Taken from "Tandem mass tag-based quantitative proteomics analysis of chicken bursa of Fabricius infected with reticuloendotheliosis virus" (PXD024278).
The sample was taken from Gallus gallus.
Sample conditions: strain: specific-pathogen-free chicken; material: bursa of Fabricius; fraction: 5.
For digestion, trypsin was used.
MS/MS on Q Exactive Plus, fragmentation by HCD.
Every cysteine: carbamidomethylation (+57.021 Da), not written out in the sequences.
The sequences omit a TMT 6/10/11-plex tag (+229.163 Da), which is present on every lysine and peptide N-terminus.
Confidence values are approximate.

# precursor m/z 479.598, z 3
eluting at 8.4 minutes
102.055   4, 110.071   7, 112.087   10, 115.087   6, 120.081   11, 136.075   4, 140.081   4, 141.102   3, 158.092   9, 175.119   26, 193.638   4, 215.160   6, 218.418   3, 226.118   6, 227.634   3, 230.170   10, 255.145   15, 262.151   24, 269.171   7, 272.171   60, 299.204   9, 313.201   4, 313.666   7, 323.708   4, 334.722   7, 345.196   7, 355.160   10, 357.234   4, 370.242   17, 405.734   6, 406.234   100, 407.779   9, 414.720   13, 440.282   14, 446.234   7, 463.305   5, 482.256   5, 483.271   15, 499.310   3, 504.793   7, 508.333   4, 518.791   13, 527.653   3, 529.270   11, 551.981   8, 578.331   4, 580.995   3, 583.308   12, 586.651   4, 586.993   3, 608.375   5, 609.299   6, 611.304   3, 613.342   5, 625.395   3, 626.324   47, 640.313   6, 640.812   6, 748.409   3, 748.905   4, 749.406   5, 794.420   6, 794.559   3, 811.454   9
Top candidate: RAPAADPGAEPR
P(correct): 99%
Molecular formula: C58[13C]4H102N19[15N]O19 | Share of listed intensity explained: 62% | Backbone bonds with an ion: 8 of 11 | Protein's organism: Gallus gallus | Stretches of unproven order: A2-A4, A5-D6
Matched peaks: 102.06 is immonium E | 112.09 is immonium R-NH3 | 158.09 is y1-NH3 | 175.12 is y1 | 193.64 is b1(2+) | 226.12 is int. PGA | 230.17 is cleaved tag | 255.15 is y2-NH3 | 269.17 is b3-NH3(2+) | 272.17 is y2 | 313.20 is b4(2+) | 313.67 is y6(2+) | 355.16 is int. PAAD | 406.23 is b6(2+) | 440.28 is b2-NH3 | 483.27 is b8(2+) | 518.79 is b9(2+) | 529.27 is y5 | 583.31 is b10(2+) | 608.38 is b4-NH3 | 609.30 is y6-NH3 | 625.40 is b4 | 626.32 is y6 | 811.45 is b6